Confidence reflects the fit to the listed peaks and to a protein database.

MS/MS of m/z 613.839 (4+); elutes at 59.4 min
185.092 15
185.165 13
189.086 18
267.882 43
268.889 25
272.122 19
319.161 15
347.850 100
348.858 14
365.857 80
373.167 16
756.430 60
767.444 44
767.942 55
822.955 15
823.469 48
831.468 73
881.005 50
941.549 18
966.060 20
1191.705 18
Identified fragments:
* 831.468 = y16++
* 756.430 = y7
* 767.942 = y15++ iso1
* 881.005 = y17++
* 767.444 = y15++
* 966.060 = y19++
* 272.122 = b3-H2O
* 189.086 = b2
* 941.549 = y9
* 373.167 = b4-H2O
* 185.092 = PS internal
* 822.955 = y16-NH3++
Likeliest peptide: STTTMGLVQALSAHLGKPSIANVR - 90%
Calculated monoisotopic mass: 2451.3268 Da | Bond coverage: 7 of 23 | Protein match: C-1-tetrahydrofolate synthase, mitochondrial (MIS1, P09440) | Organism: Saccharomyces cerevisiae | Observed mass: 2451.327 Da | Order taken from the database: S1-T2, T3-M5, G6-L7, A10-L15, G16-K17, P18-R24

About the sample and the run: The sample material stems from Saccharomyces cerevisiae. Protease used: trypsin. Which instrument and fragmentation? Q Exactive and HCD.